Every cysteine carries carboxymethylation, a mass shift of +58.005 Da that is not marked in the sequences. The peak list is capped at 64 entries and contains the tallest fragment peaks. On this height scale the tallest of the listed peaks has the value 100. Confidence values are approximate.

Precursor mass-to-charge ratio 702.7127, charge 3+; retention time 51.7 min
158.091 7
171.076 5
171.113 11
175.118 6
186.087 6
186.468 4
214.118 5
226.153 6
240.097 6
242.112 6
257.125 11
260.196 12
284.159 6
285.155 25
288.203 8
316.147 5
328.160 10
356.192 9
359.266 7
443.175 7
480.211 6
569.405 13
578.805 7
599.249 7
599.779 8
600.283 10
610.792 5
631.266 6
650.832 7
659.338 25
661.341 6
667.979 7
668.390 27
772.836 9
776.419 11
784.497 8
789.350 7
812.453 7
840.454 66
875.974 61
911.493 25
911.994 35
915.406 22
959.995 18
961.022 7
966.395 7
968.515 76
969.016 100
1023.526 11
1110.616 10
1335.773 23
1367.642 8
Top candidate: AVNAAGASEPKYYSQPILVK (98%)
Monoisotopic mass: 2105.1157 Da
Precursor error: +0.3 ppm
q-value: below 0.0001
Measured neutral mass: 2105.116 Da
Order not shown by the fragments: A1-V2, G6-A7, S8-E9, P10-K11, S14-Q15, P16-I17, L18-K20
Assignments: 359.27 y3 +LVK, 569.41 y5 +PI, 784.50 y7 +SQ, 1110.62 y9 +YY, 1335.77 y11 +PK, 668.39 y11²⁺, 776.42 y13²⁺ +SE, 840.45 y15²⁺ +GA, 875.97 y16²⁺ +A, 911.49 y17²⁺ +A, 968.52 y18²⁺ +N, 171.11 b2 +AV, 285.16 b3 +N, 356.19 b4 +A, 960.00 y18-NH3²⁺, 158.09 internal-NA-CO, 186.09 internal-NA, 214.12 internal-VN, 226.15 internal-PK, 257.13 internal-NAA, 911.99 y17²⁺ 13C, 969.02 y18²⁺ 13C

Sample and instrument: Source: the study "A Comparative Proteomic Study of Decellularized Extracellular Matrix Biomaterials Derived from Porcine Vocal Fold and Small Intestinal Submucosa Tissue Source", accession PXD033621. Biological source: Sus scrofa. The peptides result from digestion with trypsin. The peptides were measured on Orbitrap Fusion.